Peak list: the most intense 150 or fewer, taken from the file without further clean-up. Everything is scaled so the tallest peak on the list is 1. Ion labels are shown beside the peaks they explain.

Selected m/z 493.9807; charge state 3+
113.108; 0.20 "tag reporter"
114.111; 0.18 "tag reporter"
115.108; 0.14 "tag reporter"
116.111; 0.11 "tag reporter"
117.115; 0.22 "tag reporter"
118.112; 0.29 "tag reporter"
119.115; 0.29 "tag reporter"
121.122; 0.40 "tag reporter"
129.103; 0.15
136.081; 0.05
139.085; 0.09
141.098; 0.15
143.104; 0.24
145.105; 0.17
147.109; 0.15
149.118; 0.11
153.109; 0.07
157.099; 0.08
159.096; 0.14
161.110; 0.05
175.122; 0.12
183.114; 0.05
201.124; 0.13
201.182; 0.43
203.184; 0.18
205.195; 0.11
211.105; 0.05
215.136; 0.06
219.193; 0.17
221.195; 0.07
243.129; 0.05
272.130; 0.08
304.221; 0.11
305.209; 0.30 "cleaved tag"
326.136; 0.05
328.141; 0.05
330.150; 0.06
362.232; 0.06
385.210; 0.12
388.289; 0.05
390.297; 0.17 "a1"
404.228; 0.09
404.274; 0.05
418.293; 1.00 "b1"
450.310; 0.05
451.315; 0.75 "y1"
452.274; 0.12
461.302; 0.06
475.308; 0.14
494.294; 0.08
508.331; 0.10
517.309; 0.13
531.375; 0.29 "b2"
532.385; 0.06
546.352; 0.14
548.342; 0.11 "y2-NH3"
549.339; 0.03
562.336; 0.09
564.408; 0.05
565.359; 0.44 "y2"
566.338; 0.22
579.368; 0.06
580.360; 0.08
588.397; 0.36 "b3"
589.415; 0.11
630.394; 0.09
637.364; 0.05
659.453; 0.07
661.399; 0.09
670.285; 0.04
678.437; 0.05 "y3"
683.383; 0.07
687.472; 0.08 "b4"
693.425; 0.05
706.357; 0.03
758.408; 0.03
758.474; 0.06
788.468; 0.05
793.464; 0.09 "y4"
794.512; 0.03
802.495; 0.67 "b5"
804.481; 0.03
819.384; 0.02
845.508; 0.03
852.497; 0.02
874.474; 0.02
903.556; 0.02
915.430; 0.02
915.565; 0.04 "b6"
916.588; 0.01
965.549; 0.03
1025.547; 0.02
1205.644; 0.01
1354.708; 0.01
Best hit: [+304.2054]-IIGVDINK[+304.2054], almost certain
Modified residues: an iTRAQ 8-plex tag on the N-terminus and an iTRAQ 8-plex tag on K8
Monoisotopic mass: 1478.9282 Da
Precursor mass error: -5.3 ppm
Backbone bonds with an ion: 7 of 7
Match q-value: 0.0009
Organism: Homo sapiens
Neutral mass: 1478.920 Da

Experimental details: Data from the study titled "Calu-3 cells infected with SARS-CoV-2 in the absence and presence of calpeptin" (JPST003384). The sample is from Homo sapiens. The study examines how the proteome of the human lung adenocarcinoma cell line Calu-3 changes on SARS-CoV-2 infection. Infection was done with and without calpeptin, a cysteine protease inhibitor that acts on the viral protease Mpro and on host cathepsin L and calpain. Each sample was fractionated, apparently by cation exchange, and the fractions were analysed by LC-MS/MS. Recorded for this sample: strain: Calu-3; material: cells. Protein cleavage by trypsin. Spectrometer: TripleTOF 5600.